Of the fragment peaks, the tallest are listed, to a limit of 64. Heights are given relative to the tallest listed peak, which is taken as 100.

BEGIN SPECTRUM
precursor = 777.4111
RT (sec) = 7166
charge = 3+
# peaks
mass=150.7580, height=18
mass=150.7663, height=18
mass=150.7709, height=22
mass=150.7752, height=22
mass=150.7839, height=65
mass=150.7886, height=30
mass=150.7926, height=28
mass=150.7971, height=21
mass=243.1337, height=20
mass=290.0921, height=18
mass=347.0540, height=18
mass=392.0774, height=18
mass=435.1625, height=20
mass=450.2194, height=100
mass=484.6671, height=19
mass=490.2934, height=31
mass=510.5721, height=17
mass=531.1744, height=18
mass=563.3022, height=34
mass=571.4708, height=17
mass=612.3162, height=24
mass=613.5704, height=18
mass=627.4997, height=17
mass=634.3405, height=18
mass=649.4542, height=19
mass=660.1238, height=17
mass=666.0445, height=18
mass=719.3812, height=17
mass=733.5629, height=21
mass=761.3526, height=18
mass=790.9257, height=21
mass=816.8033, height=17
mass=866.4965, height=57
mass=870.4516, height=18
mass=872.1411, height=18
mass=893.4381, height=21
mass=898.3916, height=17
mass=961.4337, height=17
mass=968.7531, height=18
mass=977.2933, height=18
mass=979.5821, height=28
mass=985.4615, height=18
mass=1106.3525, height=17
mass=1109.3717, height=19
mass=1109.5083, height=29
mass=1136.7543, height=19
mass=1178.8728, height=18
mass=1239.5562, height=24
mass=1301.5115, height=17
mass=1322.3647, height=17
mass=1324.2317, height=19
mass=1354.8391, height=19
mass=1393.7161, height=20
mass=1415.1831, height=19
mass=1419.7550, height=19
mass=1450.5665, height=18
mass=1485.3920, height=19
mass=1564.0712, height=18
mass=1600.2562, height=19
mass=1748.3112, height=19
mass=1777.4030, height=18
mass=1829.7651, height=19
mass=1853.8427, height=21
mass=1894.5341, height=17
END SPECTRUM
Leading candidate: QVLLDSPILLESEMQAISTDK, probable
Mass error: +1.2 ppm
Share of listed intensity explained: 20%
Backbone bonds with an ion: 7 of 20
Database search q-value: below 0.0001
Protein's organism: Chlamydomonas reinhardtii
Residues the ladder does not order: Q1-I8, L10-E11, S12-E13, M14-Q15, S18-K21
Peaks accounted for:
- y_4, 450.2194
- y_5, 563.3022
- y_6, 634.3405
- b_8, 866.4965
- y_8, 893.4381
- b_9, 979.5821
- y_10, 1109.5083

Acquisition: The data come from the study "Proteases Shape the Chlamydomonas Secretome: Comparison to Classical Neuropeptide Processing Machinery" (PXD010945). The specimen is from Chlamydomonas reinhardtii. Sample details: material: soluble secretome of mating gametes; extract: SDS-PAGE gel slice, tryptic digest. enzyme=trypsin. Instrument = Orbitrap Fusion.